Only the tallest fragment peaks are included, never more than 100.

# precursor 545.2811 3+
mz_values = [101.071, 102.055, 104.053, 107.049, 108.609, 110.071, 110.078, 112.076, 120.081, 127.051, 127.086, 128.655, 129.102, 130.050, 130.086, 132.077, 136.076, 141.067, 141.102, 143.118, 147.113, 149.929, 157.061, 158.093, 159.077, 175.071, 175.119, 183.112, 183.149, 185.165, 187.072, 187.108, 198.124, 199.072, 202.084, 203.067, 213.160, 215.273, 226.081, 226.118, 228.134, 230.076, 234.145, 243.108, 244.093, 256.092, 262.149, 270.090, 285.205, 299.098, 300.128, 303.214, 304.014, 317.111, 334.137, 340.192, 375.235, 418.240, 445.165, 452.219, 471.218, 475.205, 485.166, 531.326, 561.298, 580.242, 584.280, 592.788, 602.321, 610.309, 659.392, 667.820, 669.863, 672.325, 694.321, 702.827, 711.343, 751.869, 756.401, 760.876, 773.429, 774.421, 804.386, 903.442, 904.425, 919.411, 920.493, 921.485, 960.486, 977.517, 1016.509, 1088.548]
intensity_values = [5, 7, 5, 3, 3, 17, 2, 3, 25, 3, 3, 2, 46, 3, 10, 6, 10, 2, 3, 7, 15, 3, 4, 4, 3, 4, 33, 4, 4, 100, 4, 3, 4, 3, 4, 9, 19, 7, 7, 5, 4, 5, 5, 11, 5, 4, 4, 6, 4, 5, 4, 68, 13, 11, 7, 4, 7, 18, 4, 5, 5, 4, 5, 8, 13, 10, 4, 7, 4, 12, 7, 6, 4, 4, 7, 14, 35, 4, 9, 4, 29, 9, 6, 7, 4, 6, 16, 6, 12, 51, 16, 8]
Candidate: LVSN(+0.98)NQGFNQIDKR
P(correct): 0.95
PTMs: deamidation on N4
Monoisotopic mass: 1632.8220 Da
Mass error: -0.3 ppm
Explained intensity: 60%
Bonds covered: 12 of 13
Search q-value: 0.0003
Source protein: Type II restriction endonuclease (HCBAA847_0473, A0AAI8MLI5)
Precursor neutral mass: 1632.821 Da
Peak annotations: 175.12 (y1 +R); 303.21 (y2 +K); 418.24 (y3 +D); 531.33 (y4 +I); 659.39 (y5 +Q); 773.43 (y6 +N); 920.49 (y7 +F); 977.52 (y8 +G); 610.31 (y10++ +NQ); 667.82 (y11++ +N(+0.98)); 711.34 (y12++ +S); 760.88 (y13++ +V); 213.16 (b2 +LV); 158.09 (y1-NH3); 285.21 (y2-H2O); 756.40 (y6-NH3); 960.49 (y8-NH3); 1088.55 (y9-NH3); 702.83 (y12-NH3++); 751.87 (y13-H2O++); 185.17 (a2); 175.07 (internal SN(+0.98)-CO); 187.11 (internal VS); 202.08 (internal N(+0.98)N-CO); 203.07 (internal SN(+0.98)); 230.08 (internal N(+0.98)N); 243.11 (internal NQ); 299.10 (internal SN(+0.98)N-H2O); 300.13 (internal NQG); 317.11 (internal SN(+0.98)N); 445.17 (internal SN(+0.98)NQ); 471.22 (internal NQID); 101.07 (immonium Q); 120.08 (immonium F)

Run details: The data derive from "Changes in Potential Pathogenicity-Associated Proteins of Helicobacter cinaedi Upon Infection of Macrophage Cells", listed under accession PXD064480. Species sampled: Helicobacter cinaedi CCUG 18818 = ATCC BAA-847. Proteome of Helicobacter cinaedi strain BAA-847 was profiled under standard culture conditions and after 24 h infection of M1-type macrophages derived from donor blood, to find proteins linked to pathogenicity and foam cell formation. Recorded for this sample: strain: ATCC BAA-847. Digestion enzyme: trypsin. Note that the instrument was Q Exactive HF.